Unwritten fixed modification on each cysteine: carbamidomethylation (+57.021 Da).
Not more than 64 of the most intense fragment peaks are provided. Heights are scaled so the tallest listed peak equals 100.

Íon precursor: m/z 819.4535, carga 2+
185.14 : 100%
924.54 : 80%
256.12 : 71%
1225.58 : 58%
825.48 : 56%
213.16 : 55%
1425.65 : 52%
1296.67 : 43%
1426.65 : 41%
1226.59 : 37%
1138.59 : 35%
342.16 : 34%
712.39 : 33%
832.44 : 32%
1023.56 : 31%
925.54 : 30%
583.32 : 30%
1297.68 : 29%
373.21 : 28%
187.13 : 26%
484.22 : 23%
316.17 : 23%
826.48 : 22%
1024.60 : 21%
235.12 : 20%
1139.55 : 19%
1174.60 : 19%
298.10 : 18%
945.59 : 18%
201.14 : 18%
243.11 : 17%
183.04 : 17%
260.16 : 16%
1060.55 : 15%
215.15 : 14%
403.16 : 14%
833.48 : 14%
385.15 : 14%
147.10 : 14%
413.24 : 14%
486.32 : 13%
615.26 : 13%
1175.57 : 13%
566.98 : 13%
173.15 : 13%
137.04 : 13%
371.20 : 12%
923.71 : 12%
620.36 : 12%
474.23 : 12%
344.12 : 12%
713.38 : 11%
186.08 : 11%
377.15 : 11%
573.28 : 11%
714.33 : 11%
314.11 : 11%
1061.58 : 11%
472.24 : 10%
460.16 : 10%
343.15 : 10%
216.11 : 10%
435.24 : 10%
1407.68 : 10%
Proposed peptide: VIEASDVVLEVLDAR[+10.0083]
Posterior probability: 0.99
Chemical formula: C65[13C]6H122N14[15N]4O25
Monoisotopic mass: 1636.8911 Da
Precursor mass error: +0.8 ppm
Share of listed intensity explained: 64%
Bonds covered: 12 of 14
Protein match: Guanine nucleotide-binding protein-like 3 (GNL3, Q9BVP2)
Species: Homo sapiens
Order taken from the database: V1-I2, A14-R15
Explained peaks: 256.12 is y2; 371.20 is y3; 484.22 is y4; 583.32 is y5; 712.39 is y6; 825.48 is y7; 924.54 is y8; 1023.56 is y9; 1138.59 is y10; 1225.58 is y11; 1296.67 is y12; 1425.65 is y13; 213.16 is b2; 342.16 is b3; 413.24 is b4; 615.26 is b6; 1407.68 is y13-H2O; 314.11 is a3; 385.15 is a4; 472.24 is a5; 185.14 is y1 or a2; 826.48 is y7+i; 925.54 is y8+i; 1024.60 is y9+i; 1139.55 is y10+i; 1226.59 is y11+i; 1297.68 is y12+i; 1426.65 is y13+i

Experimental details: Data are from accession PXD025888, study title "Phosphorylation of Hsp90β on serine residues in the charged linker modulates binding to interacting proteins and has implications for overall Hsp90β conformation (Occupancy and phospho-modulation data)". Taxon: Homo sapiens. Spectrometer: Orbitrap Fusion. Fragments were measured at unit resolution, so match them within 0.5 m/z.